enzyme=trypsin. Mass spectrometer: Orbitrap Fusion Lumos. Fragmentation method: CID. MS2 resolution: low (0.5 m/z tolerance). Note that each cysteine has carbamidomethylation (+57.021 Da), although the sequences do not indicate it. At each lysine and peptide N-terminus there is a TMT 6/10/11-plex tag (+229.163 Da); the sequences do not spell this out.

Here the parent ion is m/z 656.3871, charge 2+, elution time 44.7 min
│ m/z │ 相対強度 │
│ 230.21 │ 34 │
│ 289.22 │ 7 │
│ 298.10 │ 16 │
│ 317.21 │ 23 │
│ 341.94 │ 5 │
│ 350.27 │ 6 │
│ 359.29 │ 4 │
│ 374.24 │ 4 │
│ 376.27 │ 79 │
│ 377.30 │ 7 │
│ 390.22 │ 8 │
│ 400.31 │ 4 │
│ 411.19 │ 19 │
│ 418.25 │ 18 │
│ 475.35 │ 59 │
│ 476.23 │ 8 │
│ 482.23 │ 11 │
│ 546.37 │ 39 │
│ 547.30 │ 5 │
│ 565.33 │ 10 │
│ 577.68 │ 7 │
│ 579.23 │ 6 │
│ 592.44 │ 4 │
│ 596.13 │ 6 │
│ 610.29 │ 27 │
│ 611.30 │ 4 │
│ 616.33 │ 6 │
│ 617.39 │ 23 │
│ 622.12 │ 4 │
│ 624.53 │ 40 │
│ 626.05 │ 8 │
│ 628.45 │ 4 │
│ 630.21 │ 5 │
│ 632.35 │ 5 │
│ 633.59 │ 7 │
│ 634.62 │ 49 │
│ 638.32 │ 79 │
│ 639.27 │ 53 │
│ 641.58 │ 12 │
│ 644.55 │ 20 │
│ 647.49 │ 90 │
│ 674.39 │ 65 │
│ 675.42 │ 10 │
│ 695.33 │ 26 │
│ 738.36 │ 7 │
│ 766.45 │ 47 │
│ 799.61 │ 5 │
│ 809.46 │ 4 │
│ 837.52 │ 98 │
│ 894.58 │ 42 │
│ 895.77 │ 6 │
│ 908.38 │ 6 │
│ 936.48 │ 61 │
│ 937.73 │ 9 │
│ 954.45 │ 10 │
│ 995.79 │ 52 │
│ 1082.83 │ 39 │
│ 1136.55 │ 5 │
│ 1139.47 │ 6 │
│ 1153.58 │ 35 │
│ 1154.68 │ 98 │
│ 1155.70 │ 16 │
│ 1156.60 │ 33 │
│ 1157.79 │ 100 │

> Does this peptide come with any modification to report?
Nope.

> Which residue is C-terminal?
Lysine, symbol K.

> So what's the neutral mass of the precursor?
In daltons, 1310.760, from (m/z − 1.00728) × 2.

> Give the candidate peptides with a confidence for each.
STGYGAAVK
Confidence in the match: 0.99

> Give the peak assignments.
376.27 y(1)+, 475.35 y(2)+, 546.37 y(3)+, 617.39 y(4)+, 674.39 y(5)+, 837.52 y(6)+, 894.58 y(7)+, 317.21 b(1)+, 418.25 b(2)+, 638.32 b(4)+, 695.33 b(5)+, 766.45 b(6)+, 936.48 b(8)+, 359.29 y(1)-NH3+, 400.31 b(2)-H2O+, 289.22 a(1)+, 390.22 a(2)+, 610.29 a(4)+, 738.36 a(6)+, 809.46 a(7)+, 647.49 prec-H2O++, 377.30 y(1)+ isotope, 476.23 y(2)+ isotope, 547.30 y(3)+ isotope, 675.42 y(5)+ isotope, 895.77 y(7)+ isotope

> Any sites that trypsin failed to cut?
Count: 0.

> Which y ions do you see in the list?
y1, y2, y3, y4, y5, y6 and y7.

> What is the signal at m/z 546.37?
The ion observed at m/z 546.37 is y(3)+. It represents the last 3 residues (AVK), charge 1+.